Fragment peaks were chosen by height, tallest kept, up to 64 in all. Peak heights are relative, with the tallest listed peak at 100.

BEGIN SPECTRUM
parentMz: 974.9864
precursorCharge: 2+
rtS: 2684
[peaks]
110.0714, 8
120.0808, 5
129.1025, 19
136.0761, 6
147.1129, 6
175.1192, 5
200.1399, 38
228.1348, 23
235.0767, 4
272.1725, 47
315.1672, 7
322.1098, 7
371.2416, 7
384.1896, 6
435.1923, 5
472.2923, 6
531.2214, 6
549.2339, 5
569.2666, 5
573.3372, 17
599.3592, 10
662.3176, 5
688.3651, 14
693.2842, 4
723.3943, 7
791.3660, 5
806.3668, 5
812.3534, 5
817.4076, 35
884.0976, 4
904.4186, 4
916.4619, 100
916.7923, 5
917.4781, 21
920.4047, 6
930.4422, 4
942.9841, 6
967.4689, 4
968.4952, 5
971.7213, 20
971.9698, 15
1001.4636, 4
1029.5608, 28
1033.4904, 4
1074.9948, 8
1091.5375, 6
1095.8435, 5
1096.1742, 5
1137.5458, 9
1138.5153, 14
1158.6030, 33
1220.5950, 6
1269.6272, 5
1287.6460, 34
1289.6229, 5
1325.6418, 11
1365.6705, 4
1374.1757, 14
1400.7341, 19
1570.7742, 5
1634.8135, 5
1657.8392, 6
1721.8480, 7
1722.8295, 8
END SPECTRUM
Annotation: 175.1192 = y1 | 200.1399 = a2 | 228.1348 = b2 | 235.0767 = int. SM[Oxidation] | 272.1725 = y2 | 315.1672 = b3 | 322.1098 = int. SSM[Oxidation] | 371.2416 = y3 | 384.1896 = b4-H2O | 435.1923 = int. ISSM[Oxidation] | 472.2923 = y4 | 531.2214 = b5-H2O | 549.2339 = b5 | 573.3372 = y5 | 662.3176 = b6 | 688.3651 = y6 | 791.3660 = b7 | 817.4076 = y7 | 920.4047 = b8 | 942.9841 = prec-CH4SO 2+ | 1029.5608 = y9 | 1033.4904 = b9 | 1158.6030 = y10 | 1269.6272 = y11-H2O | 1287.6460 = y11 | 1400.7341 = y12 | 1634.8135 = y14 | 1657.8392 = y15-CH4SO
Suggested sequence: NISSM[Oxidation]LEEIVEDTTVPR (secure)
Modified residues: oxidation on M5
Chemical formula: C81H137N21O32S
Calculated monoisotopic mass: 1947.9459 Da
Intensity explained: 51%
Bonds covered: 14 of 16
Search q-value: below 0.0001
Source protein: UPF0147 protein MMP1188 (MMP1188, Q6LY05)
Protein's organism: Methanococcus maripaludis

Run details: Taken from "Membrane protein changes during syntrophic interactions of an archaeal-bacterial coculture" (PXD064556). The study covers Nitratidesulfovibrio vulgaris str. Hildenborough and Methanococcus maripaludis S2. Conditions of this sample: treatment: monoculture; material: whole cells; medium: CCMA medium, anaerobic, 37 °C; time: stationary phase. The protease here was trypsin. The mass spectrometer used was Orbitrap Exploris 480, with HCD as the fragmentation method.